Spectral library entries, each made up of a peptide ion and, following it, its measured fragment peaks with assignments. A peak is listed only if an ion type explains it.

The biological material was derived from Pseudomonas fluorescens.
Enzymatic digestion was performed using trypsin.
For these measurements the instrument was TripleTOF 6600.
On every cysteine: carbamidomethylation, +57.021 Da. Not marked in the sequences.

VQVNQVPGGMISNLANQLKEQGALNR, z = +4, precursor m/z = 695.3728
<pre>
m/z: 86.099 ab: 23 ann: imm L/I
m/z: 228.136 ab: 6 ann: b2
m/z: 327.202 ab: 5 ann: b3
m/z: 342.177 ab: 6 ann: int. QVN
m/z: 530.308 ab: 8 ann: y5
m/z: 543.257 ab: 4 ann: int. PGGMIS
m/z: 552.274 ab: 6 ann: b5-NH3
m/z: 569.305 ab: 52 ann: b5
m/z: 641.330 ab: 5 ann: y6-NH3
m/z: 651.345 ab: 8 ann: b6-NH3
m/z: 658.363 ab: 8 ann: y6
m/z: 668.371 ab: 82 ann: b6
m/z: 719.383 ab: 5 ann: y13-NH3^2
m/z: 770.382 ab: 16 ann: y7-NH3
m/z: 784.919 ab: 4 ann: y14^2
m/z: 787.396 ab: 43 ann: y7
m/z: 879.464 ab: 9 ann: b9
m/z: 915.512 ab: 11 ann: y8
m/z: 1007.529 ab: 6 ann: y19^2
m/z: 1010.514 ab: 20 ann: b10
m/z: 1156.654 ab: 6 ann: y10
m/z: 1270.675 ab: 6 ann: y11
m/z: 1341.725 ab: 15 ann: y12
m/z: 1655.899 ab: 48 ann: y15
m/z: 1768.972 ab: 18 ann: y16
m/z: 2111.110 ab: 100 ann: y20
</pre>
Confidence in the match: very strong

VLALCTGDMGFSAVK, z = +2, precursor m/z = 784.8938
<pre>
m/z: 86.097 ab: 19 ann: imm L/I
m/z: 185.166 ab: 12 ann: a2
m/z: 213.160 ab: 24 ann: b2
m/z: 284.195 ab: 16 ann: b3
m/z: 404.254 ab: 7 ann: y4
m/z: 557.319 ab: 43 ann: b5
m/z: 608.333 ab: 14 ann: y6
m/z: 658.352 ab: 15 ann: b6
m/z: 739.376 ab: 13 ann: y7
m/z: 854.408 ab: 8 ann: y8
m/z: 911.422 ab: 29 ann: y9
m/z: 1012.483 ab: 54 ann: y10
m/z: 1172.513 ab: 100 ann: y11
m/z: 1285.586 ab: 26 ann: y12
m/z: 1356.615 ab: 30 ann: y13
</pre>
Confidence in the match: very strong

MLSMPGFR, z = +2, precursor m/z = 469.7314
<pre>
m/z: 86.098 ab: 5 ann: imm L/I
m/z: 104.053 ab: 3 ann: imm M
m/z: 120.082 ab: 1 ann: imm F
m/z: 217.139 ab: 13 ann: a2
m/z: 245.133 ab: 5 ann: b2
m/z: 314.155 ab: 1 ann: b3-H2O
m/z: 332.168 ab: 2 ann: b3
m/z: 459.236 ab: 1 ann: y4-NH3
m/z: 476.262 ab: 15 ann: y4
m/z: 607.305 ab: 3 ann: y5
m/z: 694.334 ab: 81 ann: y6
m/z: 807.422 ab: 12 ann: y7
m/z: 938.469 ab: 100 ann: prec
</pre>
Confidence in the match: very strong

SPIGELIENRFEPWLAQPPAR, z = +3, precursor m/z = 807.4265
<pre>
m/z: 86.096 ab: 5 ann: imm L/I
m/z: 120.082 ab: 2 ann: imm F
m/z: 157.098 ab: 2 ann: a2
m/z: 185.094 ab: 2 ann: b2
m/z: 423.237 ab: 1 ann: y4-NH3
m/z: 440.263 ab: 4 ann: y4
m/z: 484.242 ab: 1 ann: b5
m/z: 568.321 ab: 3 ann: y5
m/z: 597.321 ab: 2 ann: b6
m/z: 639.356 ab: 6 ann: y6
m/z: 693.358 ab: 3 ann: b12^2
m/z: 710.399 ab: 1 ann: b7
m/z: 752.450 ab: 3 ann: y7
m/z: 791.416 ab: 2 ann: y13^2
m/z: 912.481 ab: 3 ann: y15^2
m/z: 912.977 ab: 6 ann: y15^2 iso1
m/z: 1033.552 ab: 4 ann: y17^2
m/z: 1035.574 ab: 12 ann: y9
m/z: 1164.620 ab: 2 ann: y10
m/z: 1385.706 ab: 5 ann: b12
m/z: 1710.875 ab: 7 ann: y14
m/z: 1781.920 ab: 1 ann: b15
m/z: 1937.032 ab: 6 ann: y16
m/z: 2123.112 ab: 50 ann: y18
m/z: 2236.200 ab: 11 ann: y19
m/z: 2420.279 ab: 100 ann: prec
</pre>
Confidence in the match: very strong

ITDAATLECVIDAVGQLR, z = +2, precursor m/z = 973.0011
<pre>
m/z: 86.097 ab: 11 ann: imm L/I
m/z: 473.283 ab: 13 ann: y4
m/z: 555.270 ab: 12 ann: b6-H2O
m/z: 572.343 ab: 6 ann: y5
m/z: 643.384 ab: 14 ann: y6
m/z: 668.353 ab: 8 ann: b7-H2O
m/z: 758.418 ab: 14 ann: y7
m/z: 815.415 ab: 6 ann: b8
m/z: 871.496 ab: 14 ann: y8
m/z: 970.572 ab: 8 ann: y9
m/z: 1074.528 ab: 11 ann: b10
m/z: 1130.590 ab: 40 ann: y10
m/z: 1259.641 ab: 100 ann: y11
m/z: 1302.621 ab: 8 ann: b12
m/z: 1372.715 ab: 39 ann: y12
m/z: 1473.766 ab: 41 ann: y13
m/z: 1544.814 ab: 17 ann: y14
</pre>
Confidence in the match: very strong